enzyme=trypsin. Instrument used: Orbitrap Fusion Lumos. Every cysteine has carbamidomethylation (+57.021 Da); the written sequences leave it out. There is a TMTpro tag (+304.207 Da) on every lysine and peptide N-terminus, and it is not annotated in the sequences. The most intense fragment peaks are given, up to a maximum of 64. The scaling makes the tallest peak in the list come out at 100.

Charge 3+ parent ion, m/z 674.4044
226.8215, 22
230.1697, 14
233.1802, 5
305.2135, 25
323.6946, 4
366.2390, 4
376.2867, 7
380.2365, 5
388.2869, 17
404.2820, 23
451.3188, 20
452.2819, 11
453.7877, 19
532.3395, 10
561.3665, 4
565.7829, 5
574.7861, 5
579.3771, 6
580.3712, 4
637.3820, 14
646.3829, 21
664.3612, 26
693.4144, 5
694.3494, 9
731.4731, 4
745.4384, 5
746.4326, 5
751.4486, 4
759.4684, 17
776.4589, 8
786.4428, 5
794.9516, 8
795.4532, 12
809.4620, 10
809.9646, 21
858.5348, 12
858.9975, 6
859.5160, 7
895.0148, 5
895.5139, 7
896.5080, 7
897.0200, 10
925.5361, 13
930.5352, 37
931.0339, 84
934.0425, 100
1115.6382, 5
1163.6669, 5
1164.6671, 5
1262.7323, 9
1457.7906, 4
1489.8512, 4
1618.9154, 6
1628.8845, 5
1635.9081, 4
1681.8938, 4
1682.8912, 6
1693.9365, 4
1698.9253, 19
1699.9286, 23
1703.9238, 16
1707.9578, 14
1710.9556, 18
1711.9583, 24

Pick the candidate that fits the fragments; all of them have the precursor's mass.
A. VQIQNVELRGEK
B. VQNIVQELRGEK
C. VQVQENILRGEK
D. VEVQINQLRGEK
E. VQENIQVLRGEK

B (VQNIVQELRGEK).

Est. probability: 99%
Labelled peaks:
305.2135: tag ion
376.2867: a1
404.2820: b1
451.3188: y1
453.7877: y5++
532.3395: b2
637.3820: y3
646.3829: b3
731.4731: a4
745.4384: y10++
759.4684: b4
776.4589: y4-NH3
809.4620: y11++
858.5348: b5
1115.6382: b7
1163.6669: y7
1164.6671: y7 isotope
1262.7323: y8
1489.8512: y10